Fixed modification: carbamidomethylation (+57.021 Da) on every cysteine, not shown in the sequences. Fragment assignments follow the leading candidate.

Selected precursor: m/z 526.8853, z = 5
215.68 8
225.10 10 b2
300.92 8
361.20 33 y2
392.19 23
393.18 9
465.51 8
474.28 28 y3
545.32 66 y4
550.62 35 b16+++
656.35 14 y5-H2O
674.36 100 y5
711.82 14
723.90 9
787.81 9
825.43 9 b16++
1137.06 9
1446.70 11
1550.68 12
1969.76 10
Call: HSGVATVGRPRPPSSYPPIEALWR
Est. probability: 90%
Precursor error: +0.9 ppm; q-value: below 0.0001; Source protein: Mitochondrial RNA binding complex 1 subunit (LtaPh_3327400, A0A640KWS6); Position in protein: 468-491; Precursor neutral mass: 2629.390 Da; Residues the ladder does not order: H1-S2, G3-Y16, P17-I19, W23-R24

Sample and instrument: Species in the dataset: Leishmania tarentolae and Trypanosoma cruzi cruzi. Protein digestion was performed with trypsin. Mass spectrometer Q Exactive, fragmentation HCD.